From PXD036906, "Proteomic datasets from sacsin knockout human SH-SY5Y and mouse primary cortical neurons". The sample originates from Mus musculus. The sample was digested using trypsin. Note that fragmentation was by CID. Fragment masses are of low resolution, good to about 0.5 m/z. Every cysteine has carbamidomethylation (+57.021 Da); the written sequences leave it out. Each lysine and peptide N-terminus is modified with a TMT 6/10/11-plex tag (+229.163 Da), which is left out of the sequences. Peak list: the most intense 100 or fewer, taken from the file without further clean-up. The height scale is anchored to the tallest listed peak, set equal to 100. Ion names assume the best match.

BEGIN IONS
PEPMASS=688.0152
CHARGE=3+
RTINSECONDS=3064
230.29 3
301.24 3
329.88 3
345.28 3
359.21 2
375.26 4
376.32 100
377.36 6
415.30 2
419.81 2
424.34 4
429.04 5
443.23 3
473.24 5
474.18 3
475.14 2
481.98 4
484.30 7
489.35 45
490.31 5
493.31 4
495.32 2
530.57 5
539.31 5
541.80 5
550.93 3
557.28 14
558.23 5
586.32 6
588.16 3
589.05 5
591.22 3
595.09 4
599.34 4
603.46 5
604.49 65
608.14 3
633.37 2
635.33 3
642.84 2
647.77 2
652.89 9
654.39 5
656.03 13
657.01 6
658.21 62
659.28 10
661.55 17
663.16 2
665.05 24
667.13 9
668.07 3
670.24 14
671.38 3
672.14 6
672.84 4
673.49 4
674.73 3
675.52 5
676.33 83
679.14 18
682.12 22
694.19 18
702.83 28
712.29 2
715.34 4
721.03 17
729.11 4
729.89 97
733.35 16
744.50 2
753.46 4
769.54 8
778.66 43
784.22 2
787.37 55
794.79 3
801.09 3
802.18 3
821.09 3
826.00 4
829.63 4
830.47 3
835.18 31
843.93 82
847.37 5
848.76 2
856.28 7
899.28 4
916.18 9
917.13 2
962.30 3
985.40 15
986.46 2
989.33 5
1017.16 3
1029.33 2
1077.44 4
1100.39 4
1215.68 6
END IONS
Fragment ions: 376.32 = y_1; 489.35 = y_2; 604.49 = y_3; 733.35 = y_4; 847.37 = y_5; 1077.44 = y_7; 654.39 = y_9^2; 702.83 = y_10^2; 753.46 = y_11^2; 301.24 = b_1; 557.28 = b_3; 658.21 = b_4; 985.40 = b_7; 1100.39 = b_8; 665.05 = b_10^2; 729.89 = b_11^2; 787.37 = b_12^2; 843.93 = b_13^2; 586.32 = y_3-H2O; 715.34 = y_4-H2O; 721.03 = b_11-H2O^2; 778.66 = b_12-H2O^2; 835.18 = b_13-H2O^2; 694.19 = y_10-H2O^2 or y_10-NH3^2; 682.12 = precursor-H2O^3; 377.36 = y_1+i; 490.31 = y_2+i; 558.23 = b_3+i; 659.28 = b_4+i; 986.46 = b_7+i
Candidates:
* AQQTPTEDDNEDLK | 99%
PTMs: only the fixed ones
Molecular formula: C80[13C]8H142N20[15N]2O34
Theoretical neutral mass: 2061.0268 Da
Intensity explained: 67%
Backbone bonds with an ion: 11 of 13
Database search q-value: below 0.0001
From protein: Microtubule cross-linking factor 3 (Mtcl3, Q6NZL0)
Protein positions: 511-524
Taxon: Mus musculus